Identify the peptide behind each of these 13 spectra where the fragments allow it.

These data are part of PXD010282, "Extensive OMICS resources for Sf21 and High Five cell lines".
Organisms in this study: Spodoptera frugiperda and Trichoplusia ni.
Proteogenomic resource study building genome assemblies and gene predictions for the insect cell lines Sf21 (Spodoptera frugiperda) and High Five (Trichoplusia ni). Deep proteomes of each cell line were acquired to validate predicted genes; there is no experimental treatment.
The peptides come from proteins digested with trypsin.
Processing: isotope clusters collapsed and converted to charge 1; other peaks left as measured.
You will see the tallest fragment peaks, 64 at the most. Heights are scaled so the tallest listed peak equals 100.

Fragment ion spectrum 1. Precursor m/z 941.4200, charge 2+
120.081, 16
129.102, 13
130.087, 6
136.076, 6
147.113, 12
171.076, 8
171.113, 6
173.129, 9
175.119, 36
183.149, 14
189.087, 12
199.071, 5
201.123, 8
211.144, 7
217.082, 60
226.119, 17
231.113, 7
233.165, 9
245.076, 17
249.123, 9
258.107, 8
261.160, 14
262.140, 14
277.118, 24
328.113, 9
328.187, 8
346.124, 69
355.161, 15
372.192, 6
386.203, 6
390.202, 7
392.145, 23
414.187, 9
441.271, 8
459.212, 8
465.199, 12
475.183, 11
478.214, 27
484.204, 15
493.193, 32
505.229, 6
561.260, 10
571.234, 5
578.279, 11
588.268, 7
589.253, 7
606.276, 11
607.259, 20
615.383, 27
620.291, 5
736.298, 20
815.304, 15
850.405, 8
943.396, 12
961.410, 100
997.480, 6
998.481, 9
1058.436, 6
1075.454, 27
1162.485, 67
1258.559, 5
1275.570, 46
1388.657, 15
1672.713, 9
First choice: TDEFLLSNPQEESEDK via the M+1 peak (prob. 90%)
Modifications: none
Molecular formula: C79H121N19O34
Matched intensity: 79%
Precursor neutral mass: 1880.825 Da (M+1 peak)
Ion assignments:
120.081: imm F
129.102: y1-H2O
130.087: y1-NH3
147.113: y1
173.129: int. LS-CO
189.087: a2
199.071: b2-H2O
201.123: int. LS
217.082: b2
226.119: int. PQ
233.165: int. FL-CO
245.076: int. DE
249.123: int. EF-CO
258.107: int. QE
261.160: int. FL
262.140: y2
277.118: int. EF
328.113: b3-H2O
346.124: b3
355.161: int. PQE
372.192: int. EFL-H2O
390.202: int. EFL
392.145: int. DEF
465.199: a4
475.183: b4-H2O
478.214: y4
484.204: int. PQEE
493.193: b4
505.229: int. DEFL
571.234: int. PQEES
578.279: a5
588.268: b5-H2O
606.276: b5
607.259: y5
736.298: y6
943.396: y8-H2O
961.410: y8
1058.436: y9-NH3
1075.454: y9
1162.485: y10
1275.570: y11
1388.657: y12

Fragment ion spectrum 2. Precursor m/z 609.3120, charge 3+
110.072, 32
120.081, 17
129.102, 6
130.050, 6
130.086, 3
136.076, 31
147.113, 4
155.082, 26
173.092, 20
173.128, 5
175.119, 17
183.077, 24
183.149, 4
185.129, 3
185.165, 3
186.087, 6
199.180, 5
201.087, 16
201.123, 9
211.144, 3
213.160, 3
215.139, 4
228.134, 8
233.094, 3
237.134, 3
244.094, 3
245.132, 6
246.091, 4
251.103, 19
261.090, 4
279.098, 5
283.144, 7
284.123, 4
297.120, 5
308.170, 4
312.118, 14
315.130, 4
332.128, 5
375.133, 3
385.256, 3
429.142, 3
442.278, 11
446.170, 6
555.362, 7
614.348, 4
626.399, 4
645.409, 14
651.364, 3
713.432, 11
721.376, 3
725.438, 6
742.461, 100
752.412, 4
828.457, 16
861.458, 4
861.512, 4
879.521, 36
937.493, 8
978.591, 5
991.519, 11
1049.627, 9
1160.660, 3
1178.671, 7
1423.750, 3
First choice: EAEANMEAVHPPIFLR via the M+2 peak (prob. 99%)
Modifications: none
Molecular formula: C81H126N22O24S
Matched intensity: 59%
Precursor neutral mass: 1824.914 Da (M+2 peak)
Ion assignments:
110.072: imm H
120.081: imm F
173.092: a2
175.119: y1
183.077: b2-H2O
183.149: int. PI-CO
186.087: int. AN
201.087: b2
211.144: int. PI
233.094: int. ME-CO
237.134: int. VH
246.091: int. NM
261.090: int. ME
297.120: int. EAN-H2O
308.170: int. AVH
312.118: b3-H2O
315.130: int. EAN
332.128: int. MEA
375.133: int. NME
446.170: int. EANM
645.409: y5
725.438: y6-NH3
742.461: y6
879.521: y7
978.591: y8
1049.627: y9
1160.660: y10-H2O
1178.671: y10
1423.750: y12

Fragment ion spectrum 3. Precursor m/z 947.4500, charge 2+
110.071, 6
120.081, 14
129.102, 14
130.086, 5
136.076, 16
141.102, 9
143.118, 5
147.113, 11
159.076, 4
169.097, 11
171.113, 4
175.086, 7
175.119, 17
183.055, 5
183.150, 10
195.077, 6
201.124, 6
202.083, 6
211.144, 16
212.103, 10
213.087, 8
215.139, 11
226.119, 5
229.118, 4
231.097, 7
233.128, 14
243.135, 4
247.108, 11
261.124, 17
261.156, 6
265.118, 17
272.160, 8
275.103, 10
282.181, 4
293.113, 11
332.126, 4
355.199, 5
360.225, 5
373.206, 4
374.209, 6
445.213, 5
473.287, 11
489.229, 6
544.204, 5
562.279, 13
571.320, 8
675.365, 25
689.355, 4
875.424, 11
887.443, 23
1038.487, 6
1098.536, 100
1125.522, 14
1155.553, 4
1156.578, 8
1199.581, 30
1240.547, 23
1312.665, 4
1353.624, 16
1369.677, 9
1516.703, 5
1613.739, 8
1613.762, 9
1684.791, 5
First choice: EYETGLTPNPDILC(cam)NR via the M+2 peak (prob. 99%)
Modifications: carbamidomethylation on C14
Molecular formula: C80H126N22O29S
Matched intensity: 41%
Precursor neutral mass: 1892.885 Da (M+2 peak)
Ion assignments:
136.076: imm Y
175.119: y1
265.118: a2
272.160: int. TGL
275.103: b2-H2O
293.113: b2
373.206: int. TGLT
562.279: y4
675.365: y5
887.443: y7
1098.536: y9
1199.581: y10
1312.665: y11
1369.677: y12

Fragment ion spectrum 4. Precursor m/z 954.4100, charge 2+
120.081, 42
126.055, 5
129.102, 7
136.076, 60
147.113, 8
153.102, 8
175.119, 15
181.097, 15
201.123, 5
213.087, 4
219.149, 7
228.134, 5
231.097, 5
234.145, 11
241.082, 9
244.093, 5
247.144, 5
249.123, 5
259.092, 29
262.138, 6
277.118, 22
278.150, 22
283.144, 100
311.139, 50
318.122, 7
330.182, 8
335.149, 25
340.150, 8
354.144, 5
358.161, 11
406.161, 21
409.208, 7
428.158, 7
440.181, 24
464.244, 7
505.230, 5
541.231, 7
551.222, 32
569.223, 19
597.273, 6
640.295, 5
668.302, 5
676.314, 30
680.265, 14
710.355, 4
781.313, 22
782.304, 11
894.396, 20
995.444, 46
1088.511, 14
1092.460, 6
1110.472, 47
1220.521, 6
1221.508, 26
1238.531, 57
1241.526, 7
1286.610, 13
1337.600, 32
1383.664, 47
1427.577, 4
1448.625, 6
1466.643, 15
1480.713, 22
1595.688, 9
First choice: YFEEVQDTLTESEC(cam)R via the M+2 peak (prob. 90%)
Modifications: carbamidomethylation on C14
Molecular formula: C80H120N20O32S
Matched intensity: 73%
Precursor neutral mass: 1906.805 Da (M+2 peak)
Ion assignments:
120.081: imm F
136.076: imm Y
175.119: y1
213.087: int. TE-H2O
228.134: int. VQ
231.097: int. TE
241.082: int. EE-H2O
244.093: int. QD
249.123: int. FE-CO
259.092: int. EE
277.118: int. FE
283.144: a2
311.139: b2
318.122: y2-NH3
335.149: y2
340.150: int. EEV-H2O
358.161: int. EEV
406.161: int. FEE
440.181: b3
505.230: int. FEEV
541.231: a4
551.222: y4
569.223: b4
680.265: y5
781.313: y6
894.396: y7
995.444: y8
1092.460: y9-H2O
1110.472: y9
1220.521: y10-H2O
1221.508: y10-NH3
1238.531: y10
1337.600: y11
1448.625: y12-H2O
1466.643: y12
1595.688: y13

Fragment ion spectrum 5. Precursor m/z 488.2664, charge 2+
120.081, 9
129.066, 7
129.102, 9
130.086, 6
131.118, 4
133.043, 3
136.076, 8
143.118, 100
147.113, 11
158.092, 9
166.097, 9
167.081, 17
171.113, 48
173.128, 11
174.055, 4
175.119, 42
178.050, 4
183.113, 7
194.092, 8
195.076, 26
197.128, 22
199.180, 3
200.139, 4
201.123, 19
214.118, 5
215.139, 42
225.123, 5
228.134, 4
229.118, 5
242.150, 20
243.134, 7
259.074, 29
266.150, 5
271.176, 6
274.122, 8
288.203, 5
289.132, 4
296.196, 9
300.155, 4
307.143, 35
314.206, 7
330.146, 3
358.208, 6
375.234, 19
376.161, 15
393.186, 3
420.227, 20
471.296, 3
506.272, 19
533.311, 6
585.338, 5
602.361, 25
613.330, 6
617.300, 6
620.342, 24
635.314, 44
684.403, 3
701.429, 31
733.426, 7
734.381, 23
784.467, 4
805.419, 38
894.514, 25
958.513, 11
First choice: GIAVELW(diox)R (prob. 90%)
Modifications: dioxidation on W7
Molecular formula: C44H70N12O13
Mass error: -0.3 ppm
Matched intensity: 40%
Precursor neutral mass: 974.518 Da
Ion assignments:
143.118: a2
158.092: y1-NH3
171.113: b2
175.119: y1
242.150: b3
300.155: int. AVE
376.161: y2-NH3
393.186: y2
506.272: y3
617.300: y4-H2O
635.314: y4
734.381: y5
805.419: y6

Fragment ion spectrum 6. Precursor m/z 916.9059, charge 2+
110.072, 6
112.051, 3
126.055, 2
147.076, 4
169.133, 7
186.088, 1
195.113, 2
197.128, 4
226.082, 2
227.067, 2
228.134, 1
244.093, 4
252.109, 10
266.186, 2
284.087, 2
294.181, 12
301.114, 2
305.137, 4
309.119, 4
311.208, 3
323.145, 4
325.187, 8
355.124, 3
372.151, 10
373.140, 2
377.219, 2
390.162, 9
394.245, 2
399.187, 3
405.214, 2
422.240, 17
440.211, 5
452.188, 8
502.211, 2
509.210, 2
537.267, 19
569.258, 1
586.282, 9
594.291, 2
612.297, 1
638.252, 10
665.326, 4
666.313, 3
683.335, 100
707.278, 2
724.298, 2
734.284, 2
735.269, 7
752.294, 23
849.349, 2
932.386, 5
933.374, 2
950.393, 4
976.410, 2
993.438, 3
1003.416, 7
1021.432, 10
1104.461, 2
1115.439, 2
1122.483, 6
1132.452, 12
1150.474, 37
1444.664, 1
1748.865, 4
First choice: HNAEGENPTAEPPVQN(deam)GA (prob. 98%)
Modifications: deamidation on N16
Molecular formula: C75H113N23O31
Mass error: -0.0 ppm
Matched intensity: 86%
Precursor neutral mass: 1831.797 Da
Ion assignments:
110.072: imm H
147.076: y2
169.133: int. PV-CO
186.088: int. NA
195.113: int. PP
197.128: int. PV
228.134: int. VQ
244.093: y3-H2O
252.109: b2
294.181: int. PPV
301.114: int. GEN
305.137: b3-H2O
323.145: b3
325.187: int. PVQ
372.151: y4-H2O
390.162: y4
399.187: int. PTAE
422.240: int. PPVQ
440.211: int. PVQN(deam)
452.188: b4
502.211: b10-H2O++
509.210: b5
537.267: int. PPVQN(deam)
569.258: y6-NH3
586.282: y6
594.291: int. PPVQN(deam)G
638.252: b6
666.313: y7-NH3
683.335: y7
724.298: a7
734.284: b7-H2O
735.269: b7-NH3
752.294: b7
849.349: b8
932.386: b9-H2O
933.374: b9-NH3
950.393: b9
993.438: a10
1003.416: b10-H2O
1021.432: b10
1122.483: a11
1150.474: b11

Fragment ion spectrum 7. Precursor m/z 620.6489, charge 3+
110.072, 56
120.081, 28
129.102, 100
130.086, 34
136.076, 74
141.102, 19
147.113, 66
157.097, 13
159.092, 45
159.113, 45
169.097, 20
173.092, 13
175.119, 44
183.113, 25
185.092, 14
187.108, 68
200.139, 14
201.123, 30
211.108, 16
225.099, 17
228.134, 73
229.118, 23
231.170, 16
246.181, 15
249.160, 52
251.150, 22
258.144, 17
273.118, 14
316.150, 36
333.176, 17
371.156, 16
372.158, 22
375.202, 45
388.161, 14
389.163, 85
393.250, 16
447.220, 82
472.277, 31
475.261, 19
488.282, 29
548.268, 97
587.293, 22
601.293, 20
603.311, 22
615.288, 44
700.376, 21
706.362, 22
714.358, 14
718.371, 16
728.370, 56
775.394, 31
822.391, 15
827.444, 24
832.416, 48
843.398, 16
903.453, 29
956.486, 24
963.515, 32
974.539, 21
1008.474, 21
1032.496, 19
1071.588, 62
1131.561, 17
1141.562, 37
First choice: INYSHLVEAGGVATGGGEK via the M+1 peak (prob. 99%)
Modifications: none
Molecular formula: C80H127N23O28
Matched intensity: 58%
Precursor neutral mass: 1858.925 Da (M+1 peak)
Ion assignments:
110.072: imm H
129.102: y1-H2O
130.086: y1-NH3
136.076: imm Y
147.113: y1
157.097: int. GV
173.092: int. AT
200.139: a2
201.123: int. VE-CO
211.108: b2-NH3
225.099: int. SH
228.134: b2
229.118: int. VE
251.150: int. HL
258.144: y2-H2O
273.118: int. TGGG
316.150: y3-NH3
333.176: y3
388.161: int. YSH
447.220: y5
548.268: y6
587.293: a5
601.293: y7-H2O
615.288: b5
700.376: a6
718.371: y8
728.370: b6
775.394: y9
827.444: b7
832.416: y10
903.453: y11
956.486: b8
1032.496: y12
1131.561: y13
1141.562: b11

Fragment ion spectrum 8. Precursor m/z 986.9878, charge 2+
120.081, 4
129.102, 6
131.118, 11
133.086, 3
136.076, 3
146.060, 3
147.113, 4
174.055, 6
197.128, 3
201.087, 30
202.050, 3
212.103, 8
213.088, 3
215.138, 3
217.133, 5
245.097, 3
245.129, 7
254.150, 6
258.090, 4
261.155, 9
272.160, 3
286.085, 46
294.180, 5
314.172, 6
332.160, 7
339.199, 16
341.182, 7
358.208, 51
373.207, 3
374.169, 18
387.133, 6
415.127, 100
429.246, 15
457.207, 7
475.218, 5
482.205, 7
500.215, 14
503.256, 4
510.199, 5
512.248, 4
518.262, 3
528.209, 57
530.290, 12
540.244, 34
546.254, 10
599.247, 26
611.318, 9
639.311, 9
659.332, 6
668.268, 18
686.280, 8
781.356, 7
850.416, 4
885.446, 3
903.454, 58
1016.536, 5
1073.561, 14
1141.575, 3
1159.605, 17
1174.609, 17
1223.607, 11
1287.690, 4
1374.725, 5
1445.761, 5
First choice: C(pyrocam)AAEIASLTGIPFETAPNK (prob. 35%) or C(pyrocam)AAEIASITGIPFETAPNK (prob. 35%) or none of these (prob. 30%)
Leucine and isoleucine cannot be told apart here.
Precursor neutral mass: 1971.961 Da
Ion assignments for the leading candidate:
120.081: imm F
129.102: y1-H2O
147.113: y1
197.128: int. LT-H2O
201.087: int. AE
212.103: int. PN
215.138: int. LT
217.133: int. PF-CO
245.129: int. PF
254.150: int. IAS-H2O
258.090: a3
261.155: y2
272.160: int. IAS
286.085: b3
314.172: int. AEI
341.182: y3-NH3
358.208: y3
373.207: int. ASLT
374.169: int. PFE
387.133: a4
415.127: b4
429.246: y4
475.218: int. PFET
500.215: a5
510.199: b5-H2O
528.209: b5
530.290: y5
546.254: int. PFETA
599.247: b6
659.332: y6
668.268: b7-H2O
686.280: b7
781.356: b8-H2O
885.446: y8-H2O
903.454: y8
1016.536: y9
1073.561: y10
1174.609: y11
1287.690: y12
1374.725: y13
1445.761: y14

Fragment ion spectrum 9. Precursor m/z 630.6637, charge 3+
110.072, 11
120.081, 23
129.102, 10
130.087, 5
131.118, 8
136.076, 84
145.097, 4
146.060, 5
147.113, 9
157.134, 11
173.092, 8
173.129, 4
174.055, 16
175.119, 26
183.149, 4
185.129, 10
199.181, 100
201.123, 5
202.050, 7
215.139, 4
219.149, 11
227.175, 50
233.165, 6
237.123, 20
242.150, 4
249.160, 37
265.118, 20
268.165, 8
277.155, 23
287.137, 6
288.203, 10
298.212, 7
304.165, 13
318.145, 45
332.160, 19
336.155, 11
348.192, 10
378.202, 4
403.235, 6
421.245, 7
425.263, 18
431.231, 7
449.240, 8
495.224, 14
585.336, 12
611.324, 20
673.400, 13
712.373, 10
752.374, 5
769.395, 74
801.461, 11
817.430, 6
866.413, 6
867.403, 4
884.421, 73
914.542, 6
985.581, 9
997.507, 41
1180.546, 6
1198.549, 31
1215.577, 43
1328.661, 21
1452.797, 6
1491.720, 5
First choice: ILATYIW(diox)IDGTGEHLR (prob. 90%)
Modifications: dioxidation on W7
Molecular formula: C86H132N22O26
Mass error: +0.5 ppm
Matched intensity: 79%
Precursor neutral mass: 1888.969 Da
Ion assignments:
110.072: imm H
136.076: imm Y
145.097: int. AT-CO
157.134: int. LA-CO
173.092: int. AT
175.119: y1
185.129: int. LA
199.181: a2
227.175: b2
237.123: int. TY-CO
249.160: int. YI-CO
265.118: int. TY
277.155: int. YI
288.203: y2
298.212: b3
304.165: int. IW(diox)-CO
318.145: int. ATY-H2O
332.160: int. IW(diox)
336.155: int. ATY
378.202: int. TYI
425.263: y3
449.240: int. LATY
495.224: int. YIW(diox)
611.324: y5
712.373: y6
752.374: y7-NH3
769.395: y7
866.413: y8-H2O
867.403: y8-NH3
884.421: y8
997.507: y9
1198.549: y10-NH3
1215.577: y10
1328.661: y11
1491.720: y12

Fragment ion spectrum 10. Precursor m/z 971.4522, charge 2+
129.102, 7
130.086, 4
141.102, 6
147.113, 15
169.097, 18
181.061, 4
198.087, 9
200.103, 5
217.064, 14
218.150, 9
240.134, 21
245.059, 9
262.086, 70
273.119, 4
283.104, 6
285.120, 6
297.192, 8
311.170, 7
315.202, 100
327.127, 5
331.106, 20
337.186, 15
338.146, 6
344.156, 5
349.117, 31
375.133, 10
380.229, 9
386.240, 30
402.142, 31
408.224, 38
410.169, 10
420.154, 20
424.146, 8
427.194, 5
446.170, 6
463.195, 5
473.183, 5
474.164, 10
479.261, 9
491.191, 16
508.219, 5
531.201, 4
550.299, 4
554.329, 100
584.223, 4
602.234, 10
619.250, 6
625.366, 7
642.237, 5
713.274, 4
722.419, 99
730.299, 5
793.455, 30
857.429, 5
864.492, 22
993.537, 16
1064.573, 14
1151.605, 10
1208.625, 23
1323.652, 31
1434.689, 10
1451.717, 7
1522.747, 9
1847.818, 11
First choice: M(ox)NSAAQN(deam)GSAEAAPAPAAPAK (prob. 99%)
Modifications: oxidation on M1 and deamidation on N7
Molecular formula: C79H128N24O31S
Mass error: +0.0 ppm
Matched intensity: 86%
Precursor neutral mass: 1940.890 Da
Ion assignments:
129.102: y1-H2O
130.086: y1-NH3
141.102: int. AP-CO
147.113: y1
169.097: int. AP
198.087: b2-CH4SO
200.103: int. AQ
218.150: y2
240.134: int. AAP
245.059: b2-NH3
262.086: b2
273.119: int. NSA
285.120: b3-CH4SO
297.192: y3-H2O
311.170: int. AAPA
315.202: y3
331.106: b3-H2O
337.186: int. APAP
344.156: int. NSAA
349.117: b3
386.240: y4
402.142: b4-H2O
408.224: int. PAPAA
420.154: b4
427.194: b5-CH4SO
463.195: a5
473.183: b5-H2O
474.164: b5-NH3
491.191: b5
554.329: y6
619.250: b6
625.366: y7
722.419: y8
793.455: y9
864.492: y10
993.537: y11
1064.573: y12
1151.605: y13
1208.625: y14
1323.652: y15
1434.689: y16-NH3
1451.717: y16
1522.747: y17

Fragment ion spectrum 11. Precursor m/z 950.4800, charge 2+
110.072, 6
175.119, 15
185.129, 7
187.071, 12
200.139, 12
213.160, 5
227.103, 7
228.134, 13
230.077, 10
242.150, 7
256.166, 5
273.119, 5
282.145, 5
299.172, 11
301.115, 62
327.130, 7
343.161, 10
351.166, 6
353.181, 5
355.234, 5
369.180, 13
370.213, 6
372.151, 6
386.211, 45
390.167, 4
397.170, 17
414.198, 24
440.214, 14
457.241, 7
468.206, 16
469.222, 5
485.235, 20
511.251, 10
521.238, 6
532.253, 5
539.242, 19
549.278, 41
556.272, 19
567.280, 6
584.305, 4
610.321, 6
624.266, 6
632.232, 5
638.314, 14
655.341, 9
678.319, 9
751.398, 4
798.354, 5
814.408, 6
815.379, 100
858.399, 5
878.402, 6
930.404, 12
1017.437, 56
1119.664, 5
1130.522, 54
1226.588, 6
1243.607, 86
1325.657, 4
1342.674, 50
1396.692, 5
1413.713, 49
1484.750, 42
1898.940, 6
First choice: ADNLAAVLISDHEYPNR via the M+2 peak (prob. 99%)
Modifications: none
Molecular formula: C82H128N24O28
Matched intensity: 86%
Precursor neutral mass: 1898.945 Da (M+2 peak)
Ion assignments:
110.072: imm H
175.119: y1
185.129: int. LA
187.071: b2
200.139: int. NL-CO
213.160: int. VL
228.134: int. NL
230.077: int. DN
242.150: int. AAV
256.166: int. LAA
273.119: a3
299.172: int. NLA
301.115: b3
343.161: int. DNL
355.234: int. LAAV
386.211: y3
390.167: int. EYP
397.170: b4-NH3
414.198: b4
457.241: a5
468.206: b5-NH3
485.235: b5
532.253: y4-NH3
539.242: b6-NH3
549.278: y4
556.272: b6
638.314: b7-NH3
655.341: b7
678.319: y5
751.398: b8-NH3
798.354: y6-NH3
815.379: y6
930.404: y7
1017.437: y8
1130.522: y9
1226.588: y10-NH3
1243.607: y10
1325.657: y11-NH3
1342.674: y11
1396.692: y12-NH3
1413.713: y12
1484.750: y13

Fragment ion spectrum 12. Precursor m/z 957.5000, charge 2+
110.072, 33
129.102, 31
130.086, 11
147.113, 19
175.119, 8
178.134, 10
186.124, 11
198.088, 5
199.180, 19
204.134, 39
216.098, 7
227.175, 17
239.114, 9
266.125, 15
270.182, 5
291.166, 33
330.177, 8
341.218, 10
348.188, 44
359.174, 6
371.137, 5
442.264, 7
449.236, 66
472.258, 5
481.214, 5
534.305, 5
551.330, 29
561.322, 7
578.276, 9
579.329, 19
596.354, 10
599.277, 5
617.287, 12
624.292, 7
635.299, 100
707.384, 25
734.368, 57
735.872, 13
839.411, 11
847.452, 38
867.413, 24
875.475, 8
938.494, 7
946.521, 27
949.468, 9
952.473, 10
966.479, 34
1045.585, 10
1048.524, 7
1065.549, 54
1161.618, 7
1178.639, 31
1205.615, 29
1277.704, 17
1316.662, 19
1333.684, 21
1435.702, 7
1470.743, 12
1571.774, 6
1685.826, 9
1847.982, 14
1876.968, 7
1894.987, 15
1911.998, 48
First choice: LLNTHQC(cam)VVLVGETGSGK via the M+2 peak (prob. 99%)
Modifications: carbamidomethylation on C7
Molecular formula: C81H138N24O27S
Matched intensity: 89%
Precursor neutral mass: 1912.985 Da (M+2 peak)
Ion assignments:
110.072: imm H
129.102: y1-H2O
130.086: y1-NH3
147.113: y1
186.124: y2-H2O
198.088: int. NT-H2O
199.180: a2
204.134: y2
216.098: int. NT
227.175: b2
239.114: int. TH
266.125: int. HQ
270.182: int. LVG
291.166: y3
330.177: y4-H2O
341.218: b3
348.188: y4
359.174: int. C(cam)VV
442.264: b4
449.236: y5
472.258: int. C(cam)VVL
481.214: int. NTHQ
551.330: a5
578.276: y6
579.329: b5
617.287: y7-H2O
635.299: y7
707.384: b6
734.368: y8
735.872: y14++
847.452: y9
867.413: b7
938.494: a8
946.521: y10
966.479: b8
1045.585: y11
1048.524: b9-NH3
1065.549: b9
1161.618: b10-NH3
1178.639: b10
1205.615: y12
1277.704: b11
1316.662: y13-NH3
1333.684: y13
1470.743: y14
1571.774: y15
1685.826: y16
1911.998: precursor

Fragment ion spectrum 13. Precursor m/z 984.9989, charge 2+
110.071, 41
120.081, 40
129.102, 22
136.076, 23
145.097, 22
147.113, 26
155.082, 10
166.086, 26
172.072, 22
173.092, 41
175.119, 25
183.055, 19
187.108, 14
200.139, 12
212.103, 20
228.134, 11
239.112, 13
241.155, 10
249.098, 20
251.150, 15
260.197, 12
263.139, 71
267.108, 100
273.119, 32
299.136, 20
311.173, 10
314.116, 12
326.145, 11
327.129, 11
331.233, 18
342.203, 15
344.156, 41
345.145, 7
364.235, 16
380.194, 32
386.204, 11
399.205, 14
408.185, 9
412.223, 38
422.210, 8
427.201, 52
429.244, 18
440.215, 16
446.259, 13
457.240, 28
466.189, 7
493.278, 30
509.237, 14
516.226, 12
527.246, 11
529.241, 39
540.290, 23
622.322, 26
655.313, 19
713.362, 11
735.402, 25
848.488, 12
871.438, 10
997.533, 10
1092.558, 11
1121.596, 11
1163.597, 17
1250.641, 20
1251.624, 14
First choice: ATGNLSADELLELIHEPF (prob. 90%)
Modifications: none
Molecular formula: C88H137N21O30
Mass error: -0.4 ppm
Matched intensity: 43%
Precursor neutral mass: 1967.983 Da
Ion assignments:
110.071: imm H
120.081: imm F
145.097: a2
155.082: b2-H2O
166.086: y1
173.092: b2
212.103: b3-H2O
263.139: y2
273.119: int. TGN
326.145: b4-H2O
327.129: b4-NH3
344.156: b4
364.235: int. LIH
380.194: int. IHE
386.204: int. TGNL
429.244: a5
440.215: b5-NH3
457.240: b5
493.278: int. ELIH
527.246: b6-NH3
529.241: y4
713.362: y12++
997.533: y8